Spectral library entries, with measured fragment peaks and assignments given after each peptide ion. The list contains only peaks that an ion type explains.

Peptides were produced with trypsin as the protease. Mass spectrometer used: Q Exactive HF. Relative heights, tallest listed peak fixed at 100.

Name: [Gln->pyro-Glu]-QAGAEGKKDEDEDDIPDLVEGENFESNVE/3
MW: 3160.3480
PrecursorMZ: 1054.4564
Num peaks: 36
120.0810 31 imm. F
130.0501 13 y1-H2O
148.0602 30 y1
183.0769 9 b2
212.1037 10 a3
229.1178 14 y2-H2O
240.0984 9 b3
247.1286 33 y2
258.1087 18 int(GAE)
283.1396 65 a4
301.1142 12 int(GEN)
301.1520 12 int(SNV)
311.1349 61 b4
326.1711 100 int(DIP)
342.0914 10 int(DED-H2O)
360.1042 16 int(DED)
391.1612 16 int(ENF)
425.2406 31 int(PDLV)
440.1758 21 b5
448.1839 11 int(GENF)
475.1296 11 int(DEDD)
497.1978 10 b6
554.2831 23 int(PDLVE)
556.7484 9 b11^2+
678.7838 19 b13^2+
727.2902 11 b14-H2O^2+
736.2940 65 b14^2+
753.3857 10 b8
792.8369 12 b15^2+
868.4179 17 b9
898.8741 18 b17^2+
997.4578 13 b10
1112.4977 16 b11
1453.5652 9 b14-H2O
1471.5802 27 b14
1584.6698 32 b15
Estimated confidence: firm, 99%

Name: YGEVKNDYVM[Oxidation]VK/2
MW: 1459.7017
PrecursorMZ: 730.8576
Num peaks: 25
129.1021 100 y1-H2O
130.0862 17 y1-NH3
136.0756 53 imm. Y
147.1126 23 y1
193.0971 8 a2
221.0912 37 b2
228.1702 6 y2-H2O
246.1808 12 y2
286.1398 7 int(GEV)
322.1391 5 a3
329.2191 8 y3-CH4SO
350.1337 47 b3
393.1408 9 int(NDY)
393.2155 12 y3
421.2084 5 a4
449.2004 4 b4
485.2147 5 b8^2+
492.2076 5 int(NDYV)
655.3566 6 y5
706.3724 6 y6-CH4SO
884.4191 12 y7
948.5099 13 y8-CH4SO
969.4242 6 b8
1012.5039 5 y8
1068.5016 5 b9
Estimated confidence: firm, 99%